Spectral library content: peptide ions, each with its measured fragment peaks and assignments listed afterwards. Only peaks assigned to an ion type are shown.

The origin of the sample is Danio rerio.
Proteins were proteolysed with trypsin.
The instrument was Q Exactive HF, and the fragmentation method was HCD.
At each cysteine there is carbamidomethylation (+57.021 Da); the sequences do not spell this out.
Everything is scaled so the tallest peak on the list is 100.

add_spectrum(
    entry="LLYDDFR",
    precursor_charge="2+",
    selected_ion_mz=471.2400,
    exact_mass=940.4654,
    msms=[
    (120.081,3,"F immonium"),
    (136.076,17,"Y immonium"),
    (158.093,2,"y1-NH3"),
    (175.119,7,"y1"),
    (199.181,74,"a2"),
    (227.176,17,"b2"),
    (251.103,1,"int YD-CO"),
    (279.098,2,"int YD"),
    (305.161,4,"y2-NH3"),
    (322.188,72,"y2"),
    (358.156,2,"y5++"),
    (394.125,4,"int YDD"),
    (420.190,2,"y3-NH3"),
    (437.215,16,"y3"),
    (535.217,2,"y4-NH3"),
    (552.242,16,"y4"),
    (697.293,1,"y5-H2O"),
    (698.283,3,"y5-NH3"),
    (715.306,100,"y5"),
    (828.390,28,"y6")
]
)
Estimated probability: 0.99

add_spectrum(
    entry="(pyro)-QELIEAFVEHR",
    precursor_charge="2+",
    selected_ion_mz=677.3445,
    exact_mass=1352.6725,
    msms=[
    (110.072,25,"H immonium"),
    (120.081,73,"F immonium"),
    (175.119,28,"y1"),
    (199.180,19,"int LI-CO"),
    (201.124,22,"int VE-CO"),
    (215.139,14,"int EL-CO"),
    (227.176,10,"int LI"),
    (229.118,11,"int VE"),
    (243.134,21,"int EL"),
    (312.179,23,"y2"),
    (326.172,9,"a3"),
    (354.165,31,"b3"),
    (435.218,6,"y7-H2O++"),
    (439.257,22,"a4"),
    (441.223,16,"y3"),
    (444.225,14,"y7++"),
    (467.250,24,"b4"),
    (540.294,23,"y4"),
    (596.292,13,"b5"),
    (667.326,9,"b6"),
    (687.356,37,"y5"),
    (758.396,67,"y6"),
    (869.422,10,"y7-H2O"),
    (887.437,100,"y7")
]
)
Estimated probability: 0.99

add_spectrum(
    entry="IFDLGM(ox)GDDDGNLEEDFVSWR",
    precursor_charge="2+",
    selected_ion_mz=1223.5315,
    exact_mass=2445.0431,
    msms=[
    (120.081,11,"F immonium"),
    (175.120,30,"y1"),
    (205.064,7,"int GM(ox)"),
    (233.165,14,"a2"),
    (261.161,13,"b2"),
    (263.102,6,"int FD"),
    (286.141,7,"int DLG"),
    (318.147,7,"int LGM(ox)"),
    (361.199,21,"y2"),
    (376.188,73,"b3"),
    (448.232,100,"y3"),
    (546.294,5,"b5"),
    (547.300,32,"y4"),
    (629.335,6,"b6-CH4SO"),
    (693.332,6,"b6"),
    (694.369,44,"y5"),
    (809.397,32,"y6"),
    (865.366,4,"b8"),
    (938.435,40,"y7"),
    (1049.465,7,"y8-H2O"),
    (1067.479,57,"y8"),
    (1162.576,11,"y9-H2O"),
    (1180.573,28,"y9"),
    (1191.534,7,"precursor-CH4SO++"),
    (1294.597,13,"y10"),
    (1351.634,40,"y11"),
    (1379.565,5,"b13"),
    (1466.654,21,"y12"),
    (1581.680,20,"y13"),
    (1696.712,12,"y14"),
    (1753.737,43,"y15"),
    (1900.752,7,"y16"),
    (1940.740,5,"y17-NH3"),
    (1957.802,21,"y17")
]
)
Estimated probability: 0.99

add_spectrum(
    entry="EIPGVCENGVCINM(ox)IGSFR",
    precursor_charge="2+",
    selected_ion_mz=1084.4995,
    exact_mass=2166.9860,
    msms=[
    (133.044,3,"C(cam) immonium"),
    (155.082,13,"int PG"),
    (175.119,9,"y1"),
    (215.140,10,"a2"),
    (243.134,5,"b2"),
    (254.151,15,"int PGV"),
    (290.082,4,"int CE"),
    (312.192,3,"a3"),
    (322.187,5,"y2"),
    (404.123,3,"int CEN"),
    (409.222,5,"y3"),
    (414.181,10,"int PGVC"),
    (466.242,22,"y4"),
    (543.227,10,"int PGVCE"),
    (579.326,9,"y5"),
    (657.264,7,"int PGVCEN"),
    (726.363,5,"y6"),
    (776.412,7,"y7-CH4SO"),
    (785.363,6,"b7"),
    (840.404,17,"y7"),
    (931.442,52,"y17-CH4SO++"),
    (953.494,7,"y8"),
    (954.930,16,"y17-NH3++"),
    (963.441,100,"y17++"),
    (1049.524,16,"y9-CH4SO"),
    (1113.519,30,"y9"),
    (1212.580,5,"y10"),
    (1269.614,15,"y11"),
    (1319.650,5,"y12-CH4SO"),
    (1383.657,12,"y12"),
    (1448.702,5,"y13-CH4SO"),
    (1512.707,9,"y13"),
    (1608.731,8,"y14-CH4SO"),
    (1672.729,16,"y14"),
    (1829.813,3,"b17-NH3")
]
)
Estimated probability: 0.99

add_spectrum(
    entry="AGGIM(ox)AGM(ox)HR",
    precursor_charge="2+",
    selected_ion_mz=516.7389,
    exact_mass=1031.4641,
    msms=[
    (110.072,7,"H immonium"),
    (129.066,9,"b2"),
    (175.119,34,"y1"),
    (186.088,26,"b3"),
    (228.134,9,"int GGI"),
    (271.177,62,"a4"),
    (299.172,23,"b4"),
    (312.179,11,"y2"),
    (318.149,6,"int GIM(ox)"),
    (335.659,24,"y6-CH4SO++"),
    (367.658,40,"y6++"),
    (375.173,4,"int GGIM(ox)"),
    (382.210,12,"b5-CH4SO"),
    (392.201,11,"y7-CH4SO++"),
    (418.215,5,"a5"),
    (424.199,11,"y7++"),
    (446.210,7,"b5"),
    (449.223,20,"y9-CH4SO++"),
    (452.237,29,"y4-CH4SO"),
    (453.249,12,"b6-CH4SO"),
    (481.222,17,"y9++"),
    (484.741,41,"precursor-CH4SO++"),
    (523.275,36,"y5-CH4SO"),
    (587.274,68,"y5"),
    (670.310,100,"y6-CH4SO"),
    (734.309,63,"y6")
]
)
Estimated probability: 0.99